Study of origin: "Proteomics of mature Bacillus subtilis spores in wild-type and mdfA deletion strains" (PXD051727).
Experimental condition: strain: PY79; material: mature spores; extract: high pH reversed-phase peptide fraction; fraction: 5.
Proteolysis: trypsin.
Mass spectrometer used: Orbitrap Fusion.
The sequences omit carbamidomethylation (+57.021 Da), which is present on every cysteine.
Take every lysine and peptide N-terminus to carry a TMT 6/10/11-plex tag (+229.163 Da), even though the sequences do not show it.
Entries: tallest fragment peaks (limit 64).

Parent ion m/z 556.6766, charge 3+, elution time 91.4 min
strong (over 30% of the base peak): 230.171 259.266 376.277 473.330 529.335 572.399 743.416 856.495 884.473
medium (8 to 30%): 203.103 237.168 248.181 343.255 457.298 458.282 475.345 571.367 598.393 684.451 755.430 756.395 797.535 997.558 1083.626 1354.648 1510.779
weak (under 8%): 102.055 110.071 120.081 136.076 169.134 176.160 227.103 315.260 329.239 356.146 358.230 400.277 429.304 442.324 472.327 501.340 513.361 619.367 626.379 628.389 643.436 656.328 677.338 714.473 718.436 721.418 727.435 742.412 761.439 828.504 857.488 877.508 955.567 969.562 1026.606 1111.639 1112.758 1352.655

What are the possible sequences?
LWPEELVPVK (high)

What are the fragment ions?
102.055 imm(E), 227.103 internal-PE, 230.171 cleaved tag, 315.260 a1, 343.255 b1, 356.146 internal-PEE, 376.277 y1, 457.298 y6^2, 475.345 y2, 501.340 a2, 529.335 b2, 572.399 y3, 598.393 a3, 727.435 a4, 755.430 b4, 884.473 b5, 969.562 a6, 997.558 b6
Another precursor seems to contribute: LGLDDIVAGLPK (3+), giving 400.277 b2, 473.330 y2, 513.361 b3, 628.389 b4, 643.436 y4, 714.473 y5, 743.416 b5, 856.495 b6, 955.567 b7, 1026.606 b8, 1083.626 b9